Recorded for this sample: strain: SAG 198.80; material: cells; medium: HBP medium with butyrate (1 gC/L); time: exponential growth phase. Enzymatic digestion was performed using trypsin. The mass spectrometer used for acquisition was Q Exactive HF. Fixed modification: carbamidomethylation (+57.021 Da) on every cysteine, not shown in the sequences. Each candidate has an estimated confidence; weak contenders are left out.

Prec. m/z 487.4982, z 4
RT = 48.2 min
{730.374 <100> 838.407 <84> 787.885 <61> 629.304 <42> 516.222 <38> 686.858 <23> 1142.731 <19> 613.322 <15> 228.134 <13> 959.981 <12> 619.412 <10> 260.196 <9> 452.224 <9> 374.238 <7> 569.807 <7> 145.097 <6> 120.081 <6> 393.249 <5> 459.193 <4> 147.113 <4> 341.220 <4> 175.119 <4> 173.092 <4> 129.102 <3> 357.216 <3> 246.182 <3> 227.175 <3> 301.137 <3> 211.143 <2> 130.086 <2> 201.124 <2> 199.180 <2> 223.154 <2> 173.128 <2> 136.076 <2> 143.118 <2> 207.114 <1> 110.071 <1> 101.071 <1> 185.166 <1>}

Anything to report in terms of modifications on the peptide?
No reportable modification.

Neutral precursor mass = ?
That works out to 1945.964 Da: (m/z − 1.00728) × 4.

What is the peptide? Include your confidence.
TAVTDSFSHLWEELRR (99%)

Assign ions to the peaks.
[(110.071, "imm(H)"), (120.081, "imm(F)"), (145.097, "a2"), (173.092, "b2"), (173.128, "int. VT-28"), (175.119, "y1"), (201.124, "int. VT"), (459.193, "int. SFSH"), (569.807, "y8(2+)"), (613.322, "y9(2+)"), (686.858, "y10(2+)"), (730.374, "y11(2+)"), (787.885, "y12(2+)"), (838.407, "y13(2+)")]

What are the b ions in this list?
b2.